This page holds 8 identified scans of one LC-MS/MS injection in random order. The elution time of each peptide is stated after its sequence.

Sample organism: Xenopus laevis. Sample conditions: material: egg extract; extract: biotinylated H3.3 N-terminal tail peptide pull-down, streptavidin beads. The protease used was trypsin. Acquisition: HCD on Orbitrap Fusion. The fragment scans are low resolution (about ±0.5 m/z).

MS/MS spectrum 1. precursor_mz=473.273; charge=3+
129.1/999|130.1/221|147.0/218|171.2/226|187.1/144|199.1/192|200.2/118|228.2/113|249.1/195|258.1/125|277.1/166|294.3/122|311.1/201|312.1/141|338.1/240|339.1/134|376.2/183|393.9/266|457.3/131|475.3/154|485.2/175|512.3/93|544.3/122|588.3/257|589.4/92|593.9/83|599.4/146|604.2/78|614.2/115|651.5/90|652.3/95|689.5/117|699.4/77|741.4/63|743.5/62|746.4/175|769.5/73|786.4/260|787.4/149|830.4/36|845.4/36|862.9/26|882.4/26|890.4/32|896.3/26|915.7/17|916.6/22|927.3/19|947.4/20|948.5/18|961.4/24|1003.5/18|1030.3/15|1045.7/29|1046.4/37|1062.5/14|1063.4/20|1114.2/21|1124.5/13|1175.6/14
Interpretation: QAGVFEPTLVKTK, firm
Identified fragments: [(129.1, "y1-H2O"), (147.0, "y1"), (338.1, "b4-H2O"), (376.2, "y3"), (393.9, "y7²⁺"), (457.3, "y4-H2O"), (475.3, "y4"), (485.2, "b5-H2O"), (588.3, "y5"), (589.4, "y5 13C"), (614.2, "b6-H2O"), (689.5, "y6"), (769.5, "y7-NH3"), (786.4, "y7"), (787.4, "y7 13C"), (830.4, "b8"), (1045.7, "y9-NH3"), (1062.5, "y9")]
Recorded at 33.0 min

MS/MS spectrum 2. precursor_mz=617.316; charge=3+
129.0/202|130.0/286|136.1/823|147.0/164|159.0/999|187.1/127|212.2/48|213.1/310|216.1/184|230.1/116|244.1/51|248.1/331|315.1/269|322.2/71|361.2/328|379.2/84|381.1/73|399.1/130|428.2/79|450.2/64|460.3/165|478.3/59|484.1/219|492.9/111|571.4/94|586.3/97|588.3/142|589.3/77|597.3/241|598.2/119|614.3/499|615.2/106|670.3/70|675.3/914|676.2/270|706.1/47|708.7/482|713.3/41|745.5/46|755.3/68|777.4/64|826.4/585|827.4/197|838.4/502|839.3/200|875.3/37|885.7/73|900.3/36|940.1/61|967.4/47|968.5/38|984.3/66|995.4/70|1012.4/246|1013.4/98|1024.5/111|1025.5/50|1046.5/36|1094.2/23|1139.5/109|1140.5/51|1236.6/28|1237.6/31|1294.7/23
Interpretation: KEENLPDWYSQVITK, firm
Identified fragments: [(129.0, "y1-H2O"), (130.0, "y1-NH3 or b2²⁺"), (136.1, "Imm-Y"), (147.0, "y1"), (159.0, "Imm-W"), (230.1, "a2 or y2-H2O"), (248.1, "y2"), (361.2, "y3"), (460.3, "y4"), (484.1, "b4-NH3"), (586.3, "a5"), (588.3, "y5"), (597.3, "b5-NH3"), (598.2, "b5-NH3 13C"), (614.3, "b5"), (615.2, "b5 13C"), (675.3, "y6"), (676.2, "y6 13C"), (745.5, "b12²⁺"), (826.4, "b7"), (827.4, "b7 13C"), (838.4, "y7"), (839.3, "y7 13C"), (995.4, "b8-NH3"), (1012.4, "b8"), (1013.4, "b8 13C"), (1024.5, "y8"), (1025.5, "y8 13C"), (1139.5, "y9"), (1140.5, "y9 13C"), (1236.6, "y10")]
Recorded at 58.5 min

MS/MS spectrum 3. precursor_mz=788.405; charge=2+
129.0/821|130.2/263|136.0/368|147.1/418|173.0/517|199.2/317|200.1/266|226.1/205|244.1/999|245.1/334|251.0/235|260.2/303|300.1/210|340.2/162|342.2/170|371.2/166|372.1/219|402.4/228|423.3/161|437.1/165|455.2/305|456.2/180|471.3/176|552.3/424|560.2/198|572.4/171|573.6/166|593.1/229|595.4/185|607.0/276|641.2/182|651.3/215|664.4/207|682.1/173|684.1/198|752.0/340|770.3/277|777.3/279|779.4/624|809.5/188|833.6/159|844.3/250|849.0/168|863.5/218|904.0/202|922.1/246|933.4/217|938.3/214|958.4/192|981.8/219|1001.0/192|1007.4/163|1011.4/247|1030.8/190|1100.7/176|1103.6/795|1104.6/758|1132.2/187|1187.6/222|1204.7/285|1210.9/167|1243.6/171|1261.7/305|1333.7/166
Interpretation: DGAAGTPNLQLYDLK, firm
Identified fragments: [(129.0, "y1-H2O"), (136.0, "Imm-Y"), (147.1, "y1"), (173.0, "b2"), (226.1, "b3-H2O"), (244.1, "b3"), (260.2, "y2"), (372.1, "b5"), (455.2, "b6-H2O"), (552.3, "y9²⁺"), (651.3, "y5"), (1103.6, "y9"), (1187.6, "y10-NH3"), (1204.7, "y10"), (1261.7, "y11")]
Recorded at 68.4 min

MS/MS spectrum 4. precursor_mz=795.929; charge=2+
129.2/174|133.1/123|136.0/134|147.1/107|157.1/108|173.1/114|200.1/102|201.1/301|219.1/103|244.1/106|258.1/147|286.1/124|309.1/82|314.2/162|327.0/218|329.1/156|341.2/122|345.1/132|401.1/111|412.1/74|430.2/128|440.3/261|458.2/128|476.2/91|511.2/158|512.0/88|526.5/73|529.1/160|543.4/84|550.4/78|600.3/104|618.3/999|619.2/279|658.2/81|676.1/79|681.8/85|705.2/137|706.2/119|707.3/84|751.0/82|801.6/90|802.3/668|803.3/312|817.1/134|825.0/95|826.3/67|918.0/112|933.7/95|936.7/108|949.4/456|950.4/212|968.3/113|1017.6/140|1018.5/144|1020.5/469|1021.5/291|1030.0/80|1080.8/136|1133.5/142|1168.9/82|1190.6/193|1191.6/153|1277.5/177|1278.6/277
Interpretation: ISISGIAFPSPPNYK, firm
Identified fragments: [(136.0, "Imm-Y"), (147.1, "y1"), (173.1, "a2"), (201.1, "b2"), (286.1, "a3"), (314.2, "b3"), (401.1, "b4"), (430.2, "a5"), (440.3, "b5-H2O"), (458.2, "b5"), (543.4, "a6"), (600.3, "y5-H2O"), (618.3, "y5"), (619.2, "y5 13C"), (705.2, "y6"), (802.3, "y7"), (803.3, "y7 13C"), (949.4, "y8"), (950.4, "y8 13C"), (1020.5, "y9"), (1021.5, "y9 13C"), (1133.5, "y10"), (1190.6, "y11"), (1191.6, "y11 13C"), (1277.5, "y12")]
Recorded at 78.4 min

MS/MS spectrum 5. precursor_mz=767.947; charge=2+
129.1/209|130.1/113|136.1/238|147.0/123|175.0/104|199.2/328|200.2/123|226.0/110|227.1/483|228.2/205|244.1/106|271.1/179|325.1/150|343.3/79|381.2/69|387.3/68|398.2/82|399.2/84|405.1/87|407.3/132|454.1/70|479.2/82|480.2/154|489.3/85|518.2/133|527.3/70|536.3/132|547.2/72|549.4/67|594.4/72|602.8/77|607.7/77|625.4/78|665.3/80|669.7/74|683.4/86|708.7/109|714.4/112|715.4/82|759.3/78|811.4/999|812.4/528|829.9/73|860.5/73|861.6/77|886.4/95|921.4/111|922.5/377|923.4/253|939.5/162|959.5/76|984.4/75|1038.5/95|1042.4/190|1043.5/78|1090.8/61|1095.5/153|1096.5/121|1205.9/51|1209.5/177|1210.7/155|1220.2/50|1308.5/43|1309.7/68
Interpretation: LLVNGVQPPVIEEK, firm
Identified fragments: [(129.1, "y1-H2O"), (147.0, "y1"), (199.2, "a2"), (227.1, "b2"), (387.3, "y3-H2O"), (405.1, "y3"), (479.2, "b5-H2O"), (480.2, "b5-NH3"), (518.2, "y4"), (714.4, "y6"), (811.4, "y7"), (812.4, "y7 13C"), (921.4, "y8-H2O"), (922.5, "y8-NH3"), (923.4, "y8-NH3 13C"), (939.5, "y8"), (1038.5, "y9"), (1095.5, "y10"), (1096.5, "y10 13C"), (1209.5, "y11"), (1210.7, "y11 13C")]
Recorded at 61.3 min

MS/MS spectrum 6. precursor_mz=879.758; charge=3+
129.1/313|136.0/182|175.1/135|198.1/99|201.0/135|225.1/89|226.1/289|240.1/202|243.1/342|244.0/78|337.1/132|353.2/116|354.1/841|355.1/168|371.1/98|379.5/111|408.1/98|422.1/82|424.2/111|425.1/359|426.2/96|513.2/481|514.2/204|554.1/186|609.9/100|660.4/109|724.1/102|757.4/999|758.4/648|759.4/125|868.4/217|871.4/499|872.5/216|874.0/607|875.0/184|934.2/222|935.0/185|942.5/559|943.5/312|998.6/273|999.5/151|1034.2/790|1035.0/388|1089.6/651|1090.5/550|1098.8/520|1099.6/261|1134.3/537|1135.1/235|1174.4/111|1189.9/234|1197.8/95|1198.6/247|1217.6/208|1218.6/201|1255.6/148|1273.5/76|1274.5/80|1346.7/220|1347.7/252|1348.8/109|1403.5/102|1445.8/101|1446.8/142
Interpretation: QNQAEAEEEYVEKFANPFPAAVR, firm
Identified fragments: [(136.0, "Imm-Y"), (175.1, "y1"), (225.1, "b2-H2O"), (226.1, "b2-NH3"), (243.1, "b2"), (353.2, "b3-H2O"), (354.1, "b3-NH3"), (355.1, "b3-NH3 13C"), (371.1, "b3"), (424.2, "b4-H2O"), (425.1, "b4-NH3"), (426.2, "b4-NH3 13C"), (513.2, "y5"), (514.2, "y5 13C"), (554.1, "b5-NH3"), (660.4, "y6"), (757.4, "y7"), (871.4, "y8"), (872.5, "y8 13C"), (874.0, "precursor-H2O³⁺"), (934.2, "y16²⁺"), (942.5, "y9"), (943.5, "y9 13C"), (998.6, "y17²⁺"), (1034.2, "y18²⁺"), (1089.6, "y10"), (1090.5, "y10 13C"), (1098.8, "y19²⁺"), (1134.3, "y20²⁺"), (1174.4, "b10-H2O"), (1217.6, "y11"), (1218.6, "y11 13C"), (1273.5, "b11-H2O"), (1274.5, "b11-NH3"), (1346.7, "y12"), (1403.5, "b12-NH3"), (1445.8, "y13")]
Recorded at 76.0 min

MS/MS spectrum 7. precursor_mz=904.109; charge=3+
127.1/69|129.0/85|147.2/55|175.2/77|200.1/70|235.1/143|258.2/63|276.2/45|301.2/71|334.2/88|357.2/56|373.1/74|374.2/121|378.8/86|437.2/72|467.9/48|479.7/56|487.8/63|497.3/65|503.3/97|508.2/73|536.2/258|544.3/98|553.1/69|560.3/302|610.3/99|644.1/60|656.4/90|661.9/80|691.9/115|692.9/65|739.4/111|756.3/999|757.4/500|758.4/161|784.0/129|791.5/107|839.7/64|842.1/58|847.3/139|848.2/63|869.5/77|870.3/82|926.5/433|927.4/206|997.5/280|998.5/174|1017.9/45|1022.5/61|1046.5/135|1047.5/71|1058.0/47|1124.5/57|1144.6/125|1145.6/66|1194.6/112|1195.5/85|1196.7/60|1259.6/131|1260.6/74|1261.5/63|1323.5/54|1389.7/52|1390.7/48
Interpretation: AMPHVPSASGSTAQEDFAGLPVGENLK, firm
Identified fragments: [(129.0, "y1-H2O"), (147.2, "y1"), (175.2, "a2"), (357.2, "y3-NH3"), (374.2, "y3"), (378.8, "y7²⁺"), (437.2, "b4"), (503.3, "y4"), (508.2, "a5"), (536.2, "b5"), (560.3, "y5"), (661.9, "b14²⁺"), (739.4, "y7-NH3"), (756.3, "y7"), (757.4, "y7 13C"), (784.0, "b16²⁺"), (869.5, "y8"), (926.5, "y9"), (927.4, "y9 13C"), (997.5, "y10"), (998.5, "y10 13C"), (1022.5, "b11"), (1144.6, "y11"), (1145.6, "y11 13C"), (1194.6, "b13"), (1195.5, "b13 13C"), (1259.6, "y12"), (1260.6, "y12 13C")]
Recorded at 64.0 min

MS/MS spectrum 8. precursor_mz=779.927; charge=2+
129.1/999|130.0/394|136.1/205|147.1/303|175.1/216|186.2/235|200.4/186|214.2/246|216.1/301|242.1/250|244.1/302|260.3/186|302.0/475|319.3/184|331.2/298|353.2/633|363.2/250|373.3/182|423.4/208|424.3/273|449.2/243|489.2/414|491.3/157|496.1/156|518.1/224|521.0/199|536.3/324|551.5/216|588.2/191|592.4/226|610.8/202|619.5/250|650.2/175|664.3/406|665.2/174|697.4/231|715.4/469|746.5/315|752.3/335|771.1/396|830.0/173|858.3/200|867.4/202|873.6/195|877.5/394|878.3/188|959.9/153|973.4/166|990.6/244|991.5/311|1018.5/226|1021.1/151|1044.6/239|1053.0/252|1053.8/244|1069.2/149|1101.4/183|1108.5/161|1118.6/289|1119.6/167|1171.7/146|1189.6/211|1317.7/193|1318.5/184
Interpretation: QLQAQISNSEVTIK, firm
Identified fragments: [(129.1, "y1-H2O"), (147.1, "y1"), (214.2, "a2"), (242.1, "b2"), (260.3, "y2"), (353.2, "b3-NH3"), (424.3, "b4-NH3"), (664.3, "b6-H2O"), (665.2, "b6-H2O 13C"), (771.1, "precursor-H2O²⁺"), (877.5, "y8"), (878.3, "y8 13C"), (990.6, "y9"), (1118.6, "y10"), (1119.6, "y10 13C"), (1189.6, "y11"), (1317.7, "y12"), (1318.5, "y12 13C")]
Recorded at 39.6 min